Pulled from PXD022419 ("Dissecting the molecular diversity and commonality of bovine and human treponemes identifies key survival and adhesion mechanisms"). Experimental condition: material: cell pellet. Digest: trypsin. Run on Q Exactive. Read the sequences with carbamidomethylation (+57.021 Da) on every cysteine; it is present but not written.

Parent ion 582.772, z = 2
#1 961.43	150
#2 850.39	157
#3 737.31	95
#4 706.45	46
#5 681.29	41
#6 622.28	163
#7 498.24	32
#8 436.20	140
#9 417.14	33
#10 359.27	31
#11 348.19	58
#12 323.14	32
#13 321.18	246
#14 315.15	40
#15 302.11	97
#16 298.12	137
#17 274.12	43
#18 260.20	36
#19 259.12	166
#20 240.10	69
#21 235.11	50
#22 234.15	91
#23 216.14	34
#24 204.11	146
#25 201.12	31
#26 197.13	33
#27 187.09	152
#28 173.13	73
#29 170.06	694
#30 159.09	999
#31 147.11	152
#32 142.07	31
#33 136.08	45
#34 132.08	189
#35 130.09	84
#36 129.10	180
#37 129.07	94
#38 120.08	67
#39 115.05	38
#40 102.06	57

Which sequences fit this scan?
1) WQLDWDSSK	99%

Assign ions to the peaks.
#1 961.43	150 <y8-NH3>
#2 850.39	157 <y7>
#3 737.31	95 <y6>
#4 706.45	46 <?>
#5 681.29	41 <?>
#6 622.28	163 <y5>
#7 498.24	32 <?>
#8 436.20	140 <y4>
#9 417.14	33 <int. DWD>
#10 359.27	31 <?>
#11 348.19	58 <?>
#12 323.14	32 <?>
#13 321.18	246 <y3>
#14 315.15	40 <b2>
#15 302.11	97 <int. DW>
#16 298.12	137 <b2-NH3>
#17 274.12	43 <int. DW-CO>
#18 260.20	36 <?>
#19 259.12	166 <?>
#20 240.10	69 <?>
#21 235.11	50 <?>
#22 234.15	91 <y2>
#23 216.14	34 <y2-H2O>
#24 204.11	146 <?>
#25 201.12	31 <?>
#26 197.13	33 <?>
#27 187.09	152 <?>
#28 173.13	73 <?>
#29 170.06	694 <?>
#30 159.09	999 <immonium W>
#31 147.11	152 <y1>
#32 142.07	31 <?>
#33 136.08	45 <?>
#34 132.08	189 <?>
#35 130.09	84 <y1-NH3>
#36 129.10	180 <y1-H2O>
#37 129.07	94 <?>
#38 120.08	67 <?>
#39 115.05	38 <?>
#40 102.06	57 <?>